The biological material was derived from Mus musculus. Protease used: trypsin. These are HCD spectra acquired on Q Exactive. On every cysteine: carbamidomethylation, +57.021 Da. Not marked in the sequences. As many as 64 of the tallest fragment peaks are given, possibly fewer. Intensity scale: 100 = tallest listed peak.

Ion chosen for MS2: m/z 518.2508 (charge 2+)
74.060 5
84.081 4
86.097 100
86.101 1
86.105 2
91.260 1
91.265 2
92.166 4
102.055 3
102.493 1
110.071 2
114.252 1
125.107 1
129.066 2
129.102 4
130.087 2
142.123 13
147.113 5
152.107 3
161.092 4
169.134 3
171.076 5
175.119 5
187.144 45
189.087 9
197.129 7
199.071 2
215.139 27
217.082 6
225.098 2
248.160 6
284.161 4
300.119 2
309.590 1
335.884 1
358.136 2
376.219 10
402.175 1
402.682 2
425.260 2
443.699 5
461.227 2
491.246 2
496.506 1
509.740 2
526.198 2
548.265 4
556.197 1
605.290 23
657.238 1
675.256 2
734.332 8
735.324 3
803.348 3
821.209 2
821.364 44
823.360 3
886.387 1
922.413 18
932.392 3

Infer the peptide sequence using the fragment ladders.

The precursor has m/z 518.2508 and charge 2+, which gives a neutral mass of 1034.487 Da.

Start at 19.018 (water plus a proton) and follow the y series from the C-terminus:
y1 147.113: +128.095 = K
y2 248.160: +101.047 = T
y 376.219: +128.059 = a gap that may be Q, or A + G (this step gives no order)
y 491.246: +115.027 = D
y 548.265: +57.019 = G
y 605.290: +57.025 = G
y 734.332: +129.042 = E
y 821.364: +87.032 = S
y 922.413: +101.049 = T
Step from the final y ion to the whole peptide (MH+): 113.08 = L/I

Result: LTSEGGD[128.059]TK, incomplete where a mass is shown. Leu and Ile weigh the same, so both are written L.

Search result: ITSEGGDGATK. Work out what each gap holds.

GA weighs 128.059, for the gap of 128.059.
The whole peptide comes to 1034.488 Da, against 1034.487 measured.

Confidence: 99%
Annotated peaks:
86.097	Imm-L/I
187.144	a2
821.364	y9
215.139	b2
605.290	y7
922.413	y10
376.219	y4
189.087	int. TS
734.332	y8
197.129	b2-H2O
248.160	y2
217.082	int. SE
171.076	int. TS-H2O
147.113	y1
74.060	Imm-T
129.102	y1-H2O
161.092	int. TS-CO
84.081	Imm-K-NH3
284.161	b3-H2O
548.265	y6
803.348	y9-H2O
102.055	Imm-E
491.246	y5
130.087	y1-NH3
509.740	prec-NH3^2+
199.071	int. SE-H2O
129.066	int. GA